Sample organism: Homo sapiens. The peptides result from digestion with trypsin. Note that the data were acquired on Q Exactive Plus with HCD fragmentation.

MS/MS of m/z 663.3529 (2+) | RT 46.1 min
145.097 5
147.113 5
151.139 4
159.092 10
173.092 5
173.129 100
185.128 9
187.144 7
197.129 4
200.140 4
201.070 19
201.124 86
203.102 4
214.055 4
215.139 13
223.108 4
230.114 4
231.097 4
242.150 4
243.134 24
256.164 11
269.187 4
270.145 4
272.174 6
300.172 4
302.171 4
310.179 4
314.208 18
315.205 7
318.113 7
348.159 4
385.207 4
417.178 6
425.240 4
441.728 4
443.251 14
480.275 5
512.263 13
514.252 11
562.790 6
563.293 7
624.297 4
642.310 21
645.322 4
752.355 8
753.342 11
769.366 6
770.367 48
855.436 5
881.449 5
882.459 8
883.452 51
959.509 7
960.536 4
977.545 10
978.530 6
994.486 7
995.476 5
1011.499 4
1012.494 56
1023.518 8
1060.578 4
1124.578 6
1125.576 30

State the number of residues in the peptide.
It contains 11 residues.

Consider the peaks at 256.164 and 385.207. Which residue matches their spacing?
Observed 129.043, residue mass 129.043, matched to glutamate (E).

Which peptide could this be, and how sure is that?
SLLEIQQEEAR[Label:13C(6)15N(4)]
Confidence: very high

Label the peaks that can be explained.
a(2) 173.129
y(1) 185.128
b(2) 201.124
int. LE-CO 215.139
int. IQ 242.150
int. LE 243.134
y(2) 256.164
b(3) 314.208
y(3) 385.207
b(4)-H2O 425.240
b(4) 443.251
y(4) 514.252
y(9)^2+ 563.293
y(5)-H2O 624.297
y(5) 642.310
y(6)-H2O 752.355
y(6)-NH3 753.342
y(6) 770.367
y(7) 883.452
y(8)-H2O 994.486
y(8)-NH3 995.476
y(8) 1012.494
y(9) 1125.576

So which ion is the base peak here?
m/z 173.129 is labelled a(2), which refers to the first 2 residues (SL), charge 1+, minus CO.

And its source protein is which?
GRB10-interacting GYF protein 2 (GIGYF2, Q6Y7W6), residues 1001 to 1011.